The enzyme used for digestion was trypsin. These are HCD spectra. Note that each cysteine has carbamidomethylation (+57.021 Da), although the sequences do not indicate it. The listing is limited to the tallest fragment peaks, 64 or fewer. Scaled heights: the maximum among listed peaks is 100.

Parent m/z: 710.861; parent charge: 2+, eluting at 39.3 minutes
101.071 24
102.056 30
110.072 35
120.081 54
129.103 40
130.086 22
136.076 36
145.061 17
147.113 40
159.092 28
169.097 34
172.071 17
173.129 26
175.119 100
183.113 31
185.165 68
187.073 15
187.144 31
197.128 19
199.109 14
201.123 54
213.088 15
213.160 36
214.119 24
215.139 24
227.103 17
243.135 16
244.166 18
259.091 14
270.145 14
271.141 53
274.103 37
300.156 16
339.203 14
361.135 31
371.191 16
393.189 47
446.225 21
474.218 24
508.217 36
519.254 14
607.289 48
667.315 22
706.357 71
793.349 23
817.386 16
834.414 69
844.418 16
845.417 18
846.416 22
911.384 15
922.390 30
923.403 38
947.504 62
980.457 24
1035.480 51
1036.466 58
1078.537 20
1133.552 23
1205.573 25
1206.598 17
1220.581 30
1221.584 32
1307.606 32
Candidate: ISSGEIQVVDMSR
Chance of being right: 0.99
Modified residues: none
Chemical formula: C58H101N17O22S
Calculated mass: 1419.7028 Da
Intensity explained: 45%
Bonds covered: 10 of 12
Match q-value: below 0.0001
Explained peaks:
101.071 24 imm(Q)
102.056 30 imm(E)
110.072 35 none
120.081 54 none
129.103 40 none
130.086 22 none
136.076 36 none
145.061 17 none
147.113 40 none
159.092 28 none
169.097 34 none
172.071 17 none
173.129 26 a2+
175.119 100 y1+
183.113 31 b2-H2O+
185.165 68 none
187.073 15 none
187.144 31 none
197.128 19 none
199.109 14 none
201.123 54 b2+
213.088 15 none
213.160 36 none
214.119 24 none
215.139 24 none
227.103 17 none
243.135 16 none
244.166 18 none
259.091 14 none
270.145 14 b3-H2O+
271.141 53 none
274.103 37 int SGE
300.156 16 int GEI
339.203 14 none
361.135 31 int SSGE
371.191 16 int EIQ
393.189 47 y3+
446.225 21 a5+
474.218 24 b5+
508.217 36 y4+
519.254 14 none
607.289 48 y5+
667.315 22 none
706.357 71 y6+
793.349 23 none
817.386 16 y7-NH3+
834.414 69 y7+
844.418 16 none
845.417 18 none
846.416 22 none
911.384 15 none
922.390 30 none
923.403 38 none
947.504 62 y8+
980.457 24 none
1035.480 51 none
1036.466 58 none
1078.537 20 none
1133.552 23 y10+
1205.573 25 none
1206.598 17 none
1220.581 30 y11+
1221.584 32 y11+ isotope
1307.606 32 y12+